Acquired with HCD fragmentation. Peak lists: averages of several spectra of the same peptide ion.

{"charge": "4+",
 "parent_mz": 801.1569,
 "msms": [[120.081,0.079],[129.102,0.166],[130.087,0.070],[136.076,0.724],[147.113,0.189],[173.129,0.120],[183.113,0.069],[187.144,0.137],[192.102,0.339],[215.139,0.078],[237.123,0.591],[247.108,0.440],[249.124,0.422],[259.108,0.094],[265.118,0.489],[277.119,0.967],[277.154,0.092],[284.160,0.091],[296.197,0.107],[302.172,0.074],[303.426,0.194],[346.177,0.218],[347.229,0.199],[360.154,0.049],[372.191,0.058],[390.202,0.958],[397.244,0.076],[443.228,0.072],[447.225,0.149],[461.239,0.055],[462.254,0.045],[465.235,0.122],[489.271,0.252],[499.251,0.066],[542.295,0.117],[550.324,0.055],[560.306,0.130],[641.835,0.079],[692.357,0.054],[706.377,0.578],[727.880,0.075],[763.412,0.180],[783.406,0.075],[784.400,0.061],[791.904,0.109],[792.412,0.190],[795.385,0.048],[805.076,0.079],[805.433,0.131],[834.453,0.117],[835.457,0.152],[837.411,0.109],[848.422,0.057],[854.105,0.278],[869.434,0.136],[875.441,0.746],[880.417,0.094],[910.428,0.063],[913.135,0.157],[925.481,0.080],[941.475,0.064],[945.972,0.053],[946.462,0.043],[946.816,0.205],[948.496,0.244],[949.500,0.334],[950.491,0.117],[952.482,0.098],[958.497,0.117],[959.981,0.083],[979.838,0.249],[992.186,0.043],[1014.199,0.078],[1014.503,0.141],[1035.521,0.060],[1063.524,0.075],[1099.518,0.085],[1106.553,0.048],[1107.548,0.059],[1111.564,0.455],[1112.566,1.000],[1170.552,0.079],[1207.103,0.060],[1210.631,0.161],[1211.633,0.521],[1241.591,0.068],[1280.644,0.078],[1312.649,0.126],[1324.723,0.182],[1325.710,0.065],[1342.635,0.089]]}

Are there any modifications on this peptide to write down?
Yes, the following: oxidation on M21 and oxidation on M22.

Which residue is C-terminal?
K, that is, lysine.

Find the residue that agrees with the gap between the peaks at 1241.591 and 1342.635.
That is a gap of 101.044, so it matches threonine (T) (residue mass 101.048).

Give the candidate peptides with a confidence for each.
YTVTLPDGTKVEELNKATAAM(+15.99)M(+15.99)VPFDSIK (confidence 0.99)

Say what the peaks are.
y(24)+++ (875.441), immonium Y (136.076), a(2) (237.123), y(6) (706.377), b(2) (265.118), b(2)-H2O (247.108), y(27)+++ (979.838), b(3)-H2O (346.177), y(26)+++ (946.816), y(3) (347.229), y(1) (147.113), y(1)-H2O (129.102), y(25)+++ (913.135), b(4)-H2O (447.225), b(5)-H2O (560.306), y(24)++ (1312.649), b(4) (465.235), y(8) (952.482), int. TVT-H2O (284.160), y(12) (1342.635), y(9) (1099.518), y(10) (1170.552), immonium F (120.081), y(24)-CH4SO++ (1280.644), y(19)++ (1063.524), int. TVT (302.172), y(1)-NH3 (130.087), y(11) (1241.591), int. PDGTK (499.251), y(9)-CH4SO (1035.521), y(10)-CH4SO isotope (1107.548), int. PFD (360.154), y(10)-CH4SO (1106.553), y(4) (462.254)

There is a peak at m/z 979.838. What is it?
Assignment for m/z 979.838: y(27)+++, i.e. the last 27 residues (VTLPDGTKVEELNKATAAMMVPFDSIK), charge 3+.

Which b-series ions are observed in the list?
b2 and b4.

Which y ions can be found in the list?
y1, y3, y4, y6, y8, y9, y10, y11, y12, y19, y24, y25, y26 and y27.